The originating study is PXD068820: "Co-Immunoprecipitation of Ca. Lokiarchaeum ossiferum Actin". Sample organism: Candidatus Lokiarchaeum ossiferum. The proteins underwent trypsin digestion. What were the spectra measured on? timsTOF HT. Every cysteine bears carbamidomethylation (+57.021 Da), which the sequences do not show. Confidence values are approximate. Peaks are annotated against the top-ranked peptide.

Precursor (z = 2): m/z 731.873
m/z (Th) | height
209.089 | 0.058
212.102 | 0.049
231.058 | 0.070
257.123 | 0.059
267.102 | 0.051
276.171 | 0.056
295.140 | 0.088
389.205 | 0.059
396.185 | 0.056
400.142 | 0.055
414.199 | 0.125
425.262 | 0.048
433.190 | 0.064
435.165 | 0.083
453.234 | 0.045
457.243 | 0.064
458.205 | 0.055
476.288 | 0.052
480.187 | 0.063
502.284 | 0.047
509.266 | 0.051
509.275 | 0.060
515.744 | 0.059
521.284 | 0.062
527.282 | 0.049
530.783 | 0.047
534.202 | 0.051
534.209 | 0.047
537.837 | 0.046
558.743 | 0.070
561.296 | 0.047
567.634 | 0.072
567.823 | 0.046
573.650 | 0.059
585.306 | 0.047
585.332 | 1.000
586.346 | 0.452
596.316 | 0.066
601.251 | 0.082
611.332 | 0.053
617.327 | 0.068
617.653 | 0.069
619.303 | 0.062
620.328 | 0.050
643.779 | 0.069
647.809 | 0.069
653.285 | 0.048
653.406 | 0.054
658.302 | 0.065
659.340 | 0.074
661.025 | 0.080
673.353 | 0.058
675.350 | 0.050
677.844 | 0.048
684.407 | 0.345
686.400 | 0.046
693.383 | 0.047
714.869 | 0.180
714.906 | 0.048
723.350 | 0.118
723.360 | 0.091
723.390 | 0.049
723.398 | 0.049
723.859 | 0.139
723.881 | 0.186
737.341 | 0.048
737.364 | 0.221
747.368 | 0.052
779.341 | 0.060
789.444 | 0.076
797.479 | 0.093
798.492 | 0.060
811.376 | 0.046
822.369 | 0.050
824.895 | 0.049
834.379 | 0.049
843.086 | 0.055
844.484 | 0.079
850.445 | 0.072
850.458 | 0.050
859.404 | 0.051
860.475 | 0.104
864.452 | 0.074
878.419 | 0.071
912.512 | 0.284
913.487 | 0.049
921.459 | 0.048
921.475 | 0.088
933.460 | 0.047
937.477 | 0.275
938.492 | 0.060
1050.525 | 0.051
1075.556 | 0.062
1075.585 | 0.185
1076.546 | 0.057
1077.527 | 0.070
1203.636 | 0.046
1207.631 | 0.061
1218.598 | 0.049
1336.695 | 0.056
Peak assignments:
| m/z | ion |
|---|---|
| 585.332 | y5 |
| 684.407 | y6 |
| 797.479 | y7 |
| 912.512 | y8 |
| 1075.585 | y9 |
| 257.123 | b3 |
| 779.341 | b7 |
| 878.419 | b8 |
| 659.340 | y11-NH3++ |
| 534.202 | b5-NH3 |
| 723.360 | parent-NH3++ |
| 723.859 | parent-NH3++ M+1 |
Candidate: AGQMYDIVPVQNK 0.99
Formula: C64H103N17O20S | Explained intensity: 28% | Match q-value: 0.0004 | Source protein: Elongation factor Tu (NEF87_003365, A0ABY6HU81) | Position in protein: 205-217 | Residues whose order the peaks leave open: A1-Q3, P9-K13